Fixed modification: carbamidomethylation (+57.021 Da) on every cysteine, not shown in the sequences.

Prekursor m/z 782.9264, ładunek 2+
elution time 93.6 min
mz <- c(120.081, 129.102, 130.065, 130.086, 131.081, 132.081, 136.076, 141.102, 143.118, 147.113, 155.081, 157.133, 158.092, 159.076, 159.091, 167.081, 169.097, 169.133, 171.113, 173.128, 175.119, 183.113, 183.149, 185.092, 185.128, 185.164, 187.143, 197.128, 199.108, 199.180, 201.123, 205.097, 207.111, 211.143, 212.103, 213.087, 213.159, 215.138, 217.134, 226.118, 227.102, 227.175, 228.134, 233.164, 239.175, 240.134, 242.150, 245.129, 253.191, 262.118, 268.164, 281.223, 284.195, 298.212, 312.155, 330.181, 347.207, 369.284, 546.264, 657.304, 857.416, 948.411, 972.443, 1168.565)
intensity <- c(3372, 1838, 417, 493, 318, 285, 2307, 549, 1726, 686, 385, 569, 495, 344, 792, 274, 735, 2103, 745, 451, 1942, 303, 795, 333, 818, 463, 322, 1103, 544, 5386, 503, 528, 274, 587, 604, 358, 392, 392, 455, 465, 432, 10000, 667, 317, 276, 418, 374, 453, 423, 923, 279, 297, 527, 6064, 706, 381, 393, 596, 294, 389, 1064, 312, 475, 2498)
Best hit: LLAVPVDSLTSMYR, high
Modified residues: none | Cleavages seen: 7 of 13 | From protein: Inorganic pyrophosphatase (ppa, A0A5S4EQT8) | Protein positions: 106-119 | Precursor neutral mass: 1563.838 Da | Order taken from the database: P5-V6, S8-L9, T10-Y13
Ion assignments: imm(Y) 136.076, internal AV-28 143.118, internal LA-28 157.133, y1-17 158.092, internal VP-28 169.133, internal AV 171.113, internal SL-28 173.128, y1 175.119, internal SL-18 183.113, internal LA 185.128, internal LT-28 187.143, internal VP 197.128, a2 199.180, internal SL 201.123, internal LT 215.138, b2 227.175, internal AVP 268.164, internal LAV 284.195, b3 298.212, internal PVD 312.155, y5 657.304, y7 857.416, y8 972.443, y10 1168.565

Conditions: Experimental condition: organism: wastewater treatment plant microbial community; extract: total protein, tryptic peptides. Digested with trypsin. Peptides were fragmented with HCD and the spectra were recorded on Q Exactive Plus.